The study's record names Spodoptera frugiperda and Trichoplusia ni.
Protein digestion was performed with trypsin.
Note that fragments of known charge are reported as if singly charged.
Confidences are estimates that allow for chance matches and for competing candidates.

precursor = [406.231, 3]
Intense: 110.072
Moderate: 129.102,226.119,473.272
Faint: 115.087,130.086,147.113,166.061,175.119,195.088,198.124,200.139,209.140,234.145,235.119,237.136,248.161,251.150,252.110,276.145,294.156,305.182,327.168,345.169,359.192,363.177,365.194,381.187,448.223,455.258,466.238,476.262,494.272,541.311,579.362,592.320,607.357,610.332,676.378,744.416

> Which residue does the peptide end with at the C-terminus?
Lysine, written K.

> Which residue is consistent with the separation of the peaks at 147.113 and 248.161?
The interval measures 101.048 and matches threonine (T), residue mass 101.048.

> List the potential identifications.
HGVSLIHPQTK
Confidence: 0.99

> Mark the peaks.
110.072 Imm-H
129.102 y(1)-H2O
130.086 y(1)-NH3
147.113 y(1)
195.088 b(2)
198.124 int PQ-CO
226.119 int PQ
235.119 int HP
248.161 y(2)
251.150 int IH
276.145 b(3)-H2O
294.156 b(3)
327.168 int PQT
359.192 y(3)-NH3
363.177 b(4)-H2O
381.187 b(4)
455.258 y(4)-H2O
473.272 y(4)
476.262 b(5)-H2O
494.272 b(5)
579.362 a(6)
592.320 y(5)-H2O
607.357 b(6)
610.332 y(5)
744.416 b(7)

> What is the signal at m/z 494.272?
That peak, m/z 494.272, is b(5): the first 5 residues (HGVSL), charge 1+.

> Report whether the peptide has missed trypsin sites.
No site was missed.

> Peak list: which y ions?
y1, y2, y4 and y5.

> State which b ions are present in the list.
b2, b3, b4, b5, b6 and b7.